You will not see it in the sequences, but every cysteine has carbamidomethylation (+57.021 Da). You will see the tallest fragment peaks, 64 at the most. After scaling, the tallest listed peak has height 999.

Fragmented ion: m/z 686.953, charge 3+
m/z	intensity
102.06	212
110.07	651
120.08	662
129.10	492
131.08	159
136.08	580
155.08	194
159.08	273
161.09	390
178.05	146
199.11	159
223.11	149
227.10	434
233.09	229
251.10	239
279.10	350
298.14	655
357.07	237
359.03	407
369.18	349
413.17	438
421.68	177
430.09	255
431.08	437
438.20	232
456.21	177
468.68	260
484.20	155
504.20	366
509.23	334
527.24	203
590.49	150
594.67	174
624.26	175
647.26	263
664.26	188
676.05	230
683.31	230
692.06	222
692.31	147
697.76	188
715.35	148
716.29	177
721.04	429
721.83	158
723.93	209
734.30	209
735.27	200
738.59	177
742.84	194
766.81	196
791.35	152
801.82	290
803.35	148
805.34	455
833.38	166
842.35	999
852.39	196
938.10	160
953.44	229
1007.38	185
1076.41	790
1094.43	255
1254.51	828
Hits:
* YDPEAASAPGSGNPCHEASAA 0.90
Mods: only the fixed ones; Elemental formula: C84H123N25O34S; Bonds covered: 6 of 20; Protein: Dermcidin (DCD, P81605); Observed mass: 2057.837 Da; Stretches of unproven order: Y1-D2, P3-A6, P9-N13, P14-S19
Peaks accounted for:
102.06	212	immonium E
110.07	651	immonium H
120.08	662	?
129.10	492	?
131.08	159	?
136.08	580	immonium Y
155.08	194	?
159.08	273	?
161.09	390	y2
178.05	146	?
199.11	159	?
223.11	149	?
227.10	434	?
233.09	229	?
251.10	239	a2
279.10	350	b2
298.14	655	internal PEA
357.07	237	?
359.03	407	?
369.18	349	internal PEAA
413.17	438	internal PGSGN
421.68	177	y8++
430.09	255	?
431.08	437	?
438.20	232	?
456.21	177	internal PEAAS
468.68	260	?
484.20	155	?
504.20	366	?
509.23	334	?
527.24	203	internal PEAASA
590.49	150	?
594.67	174	?
624.26	175	?
647.26	263	b6
664.26	188	?
676.05	230	?
683.31	230	?
692.06	222	?
692.31	147	?
697.76	188	?
715.35	148	?
716.29	177	b7-H2O
721.04	429	?
721.83	158	?
723.93	209	?
734.30	209	b7
735.27	200	?
738.59	177	?
742.84	194	?
766.81	196	?
791.35	152	?
801.82	290	?
803.35	148	?
805.34	455	b8
833.38	166	?
842.35	999	y8
852.39	196	?
938.10	160	?
953.44	229	?
1007.38	185	?
1076.41	790	?
1094.43	255	?
1254.51	828	y13

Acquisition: Material from Homo sapiens was analysed. Experimental condition: strain: hGLU-Venus ileal organoid line; material: FACS-sorted cells from ileal organoids; genotype: Venus knock-in at proglucagon locus; extract: peptide extract (acetonitrile precipitation, SPE, reduced and alkylated). There was no protease digestion in this experiment. Instrument used: Q Exactive.